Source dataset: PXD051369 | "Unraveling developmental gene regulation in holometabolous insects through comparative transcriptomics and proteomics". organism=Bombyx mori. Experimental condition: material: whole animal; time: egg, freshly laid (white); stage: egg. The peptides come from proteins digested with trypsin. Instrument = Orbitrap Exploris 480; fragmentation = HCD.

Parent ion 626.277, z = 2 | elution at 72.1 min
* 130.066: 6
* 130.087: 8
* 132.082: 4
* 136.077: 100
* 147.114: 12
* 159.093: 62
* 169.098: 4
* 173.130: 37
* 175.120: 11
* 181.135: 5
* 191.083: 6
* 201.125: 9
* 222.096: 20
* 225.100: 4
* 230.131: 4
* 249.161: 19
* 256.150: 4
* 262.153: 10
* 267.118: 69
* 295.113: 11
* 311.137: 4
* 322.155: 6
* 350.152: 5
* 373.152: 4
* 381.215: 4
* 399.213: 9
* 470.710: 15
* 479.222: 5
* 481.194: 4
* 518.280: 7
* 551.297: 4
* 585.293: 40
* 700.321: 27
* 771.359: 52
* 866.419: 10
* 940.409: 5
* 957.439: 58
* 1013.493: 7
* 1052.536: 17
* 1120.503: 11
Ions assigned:
175.120 y1+
262.153 y2+
399.213 y3+
585.293 y4+
700.321 y5+
771.359 y6+
957.439 y7+
479.222 y7++
1120.503 y8+
295.113 b2+
481.194 b3+
940.409 y7-NH3+
470.710 y7-NH3++
267.118 a2+
225.100 int(HS)
322.155 int(YW-CO)
350.152 int(YW)
373.152 int(WAD)
136.077 imm. Y
159.093 imm. W
Ranking:
1) MYWADWHSR - firm
Modifications: none
Calculated mass: 1250.5291 Da
Matched intensity: 73%
Cleavages seen: 8 of 8
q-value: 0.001
Precursor neutral mass: 1250.539 Da